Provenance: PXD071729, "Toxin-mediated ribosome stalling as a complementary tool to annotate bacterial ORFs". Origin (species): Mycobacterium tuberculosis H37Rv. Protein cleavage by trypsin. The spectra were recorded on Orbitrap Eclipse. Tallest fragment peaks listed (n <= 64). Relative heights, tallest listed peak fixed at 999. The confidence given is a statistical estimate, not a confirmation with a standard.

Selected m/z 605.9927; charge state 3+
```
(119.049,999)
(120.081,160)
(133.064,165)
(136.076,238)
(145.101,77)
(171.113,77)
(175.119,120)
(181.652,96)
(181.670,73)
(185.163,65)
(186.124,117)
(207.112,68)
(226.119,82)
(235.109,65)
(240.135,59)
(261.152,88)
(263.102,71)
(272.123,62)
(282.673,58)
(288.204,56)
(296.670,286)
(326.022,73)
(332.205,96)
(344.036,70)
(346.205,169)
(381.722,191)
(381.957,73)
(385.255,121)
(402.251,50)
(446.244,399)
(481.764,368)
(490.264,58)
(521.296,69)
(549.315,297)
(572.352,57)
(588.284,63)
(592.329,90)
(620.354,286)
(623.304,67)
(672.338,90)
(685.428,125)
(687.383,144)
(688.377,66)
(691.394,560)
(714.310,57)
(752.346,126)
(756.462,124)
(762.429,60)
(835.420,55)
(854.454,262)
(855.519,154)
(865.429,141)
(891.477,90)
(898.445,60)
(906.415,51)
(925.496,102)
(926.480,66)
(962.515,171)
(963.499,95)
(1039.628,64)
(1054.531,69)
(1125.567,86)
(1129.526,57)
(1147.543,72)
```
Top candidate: RLHNAVAEAYAAGFLGR
How sure: confident
Elemental formula: C81H126N26O22 | Theoretical neutral mass: 1814.9540 Da | Matched intensity: 51% | Bond coverage: 10 of 16 | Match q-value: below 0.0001 | Protein match: NADH-quinone oxidoreductase subunit F (nuoF, P9WIV7) | Organism: Mycobacterium tuberculosis | Observed mass: 1814.956 Da
Explained peaks:
F immonium 120.081
Y immonium 136.076
internal-AV 171.113
y1 175.119
internal-AY-CO 207.112
internal-AY 235.109
b4++ 261.152
internal-AEA 272.123
b5++ 296.670
b6++ 346.205
b7++ 381.722
b8++ 446.244
b9++ 481.764
b4 521.296
y5 549.315
b5 592.329
y6 620.354
b6 691.394
b7 762.429
y8 854.454
b8 891.477
y9 925.496
b9 962.515
y10 1054.531
b10 1125.567